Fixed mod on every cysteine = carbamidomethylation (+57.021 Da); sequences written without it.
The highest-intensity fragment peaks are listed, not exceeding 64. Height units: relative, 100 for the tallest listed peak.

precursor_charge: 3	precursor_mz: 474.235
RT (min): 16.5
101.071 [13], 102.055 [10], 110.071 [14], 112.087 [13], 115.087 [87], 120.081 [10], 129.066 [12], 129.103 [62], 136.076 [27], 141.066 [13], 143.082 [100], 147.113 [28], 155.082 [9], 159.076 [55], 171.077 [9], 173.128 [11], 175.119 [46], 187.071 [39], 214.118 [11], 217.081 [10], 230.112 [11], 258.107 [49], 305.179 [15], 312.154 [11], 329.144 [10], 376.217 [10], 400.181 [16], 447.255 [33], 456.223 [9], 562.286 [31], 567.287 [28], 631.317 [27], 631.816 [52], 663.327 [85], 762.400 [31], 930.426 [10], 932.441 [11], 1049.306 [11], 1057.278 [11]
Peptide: AAAADASTVTDAASAK [99%]
Modified residues: none | Calculated monoisotopic mass: 1419.6842 Da | Share of listed intensity explained: 67% | Cleavages seen: 10 of 15 | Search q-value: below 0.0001 | Organism: Caulobacter vibrioides | Observed mass: 1419.683 Da
Peak identities:
143.082,b2
115.087,a2
663.327,y7
129.103,y1-18
159.076,int(AS)
258.107,int(AAD)
187.071,int(AD)
447.255,y5
562.286,y6
762.400,y8
147.113,y1
400.181,b5
305.179,y3
141.066,int(AS-18)
230.112,int(AAS)
214.118,b3
217.081,int(TD)
376.217,y4
329.144,int(AAAD)

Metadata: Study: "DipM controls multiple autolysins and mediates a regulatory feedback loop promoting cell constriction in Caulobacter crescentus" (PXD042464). Species sampled: Caulobacter vibrioides. Recorded for this sample: strain: NA1000 derivative; material: cells; extract: anti-FLAG co-immunoprecipitation after formaldehyde crosslinking. The peptides result from digestion with trypsin. MS/MS on Q Exactive Plus, fragmentation by HCD.